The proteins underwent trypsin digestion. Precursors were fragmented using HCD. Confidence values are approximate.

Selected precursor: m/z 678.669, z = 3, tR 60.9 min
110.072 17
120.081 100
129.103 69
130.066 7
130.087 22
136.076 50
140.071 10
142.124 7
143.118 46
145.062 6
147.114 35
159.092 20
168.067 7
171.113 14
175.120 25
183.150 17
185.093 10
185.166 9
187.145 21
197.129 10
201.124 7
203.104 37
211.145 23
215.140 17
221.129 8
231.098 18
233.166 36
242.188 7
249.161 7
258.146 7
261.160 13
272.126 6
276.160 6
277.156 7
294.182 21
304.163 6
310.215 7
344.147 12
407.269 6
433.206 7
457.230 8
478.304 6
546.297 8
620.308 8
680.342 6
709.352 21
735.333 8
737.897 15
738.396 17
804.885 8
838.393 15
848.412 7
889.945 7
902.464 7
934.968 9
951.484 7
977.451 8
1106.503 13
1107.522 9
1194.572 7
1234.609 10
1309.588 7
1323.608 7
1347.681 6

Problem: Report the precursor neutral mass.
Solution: (m/z − 1.00728) × 3 = 2032.985 Da.

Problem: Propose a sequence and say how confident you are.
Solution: {"TEDDILLKEELDSWAEK": 0.99}

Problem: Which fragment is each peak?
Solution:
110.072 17 ?
120.081 100 ?
129.103 69 y1-H2O
130.066 7 y2-NH3 2+
130.087 22 y1-NH3
136.076 50 ?
140.071 10 ?
142.124 7 ?
143.118 46 ?
145.062 6 ?
147.114 35 y1
159.092 20 W immonium
168.067 7 ?
171.113 14 ?
175.120 25 ?
183.150 17 ?
185.093 10 ?
185.166 9 ?
187.145 21 ?
197.129 10 ?
201.124 7 ?
203.104 37 a2
211.145 23 ?
215.140 17 ?
221.129 8 ?
231.098 18 b2
233.166 36 ?
242.188 7 ?
249.161 7 ?
258.146 7 y2-H2O
261.160 13 ?
272.126 6 ?
276.160 6 y2
277.156 7 ?
294.182 21 ?
304.163 6 ?
310.215 7 ?
344.147 12 int DDI
407.269 6 ?
433.206 7 ?
457.230 8 int DDIL
478.304 6 ?
546.297 8 ?
620.308 8 y5
680.342 6 ?
709.352 21 ?
735.333 8 y6
737.897 15 ?
738.396 17 ?
804.885 8 ?
838.393 15 ?
848.412 7 y7
889.945 7 ?
902.464 7 y15 2+
934.968 9 ?
951.484 7 ?
977.451 8 y8
1106.503 13 y9
1107.522 9 ?
1194.572 7 ?
1234.609 10 y10
1309.588 7 ?
1323.608 7 ?
1347.681 6 y11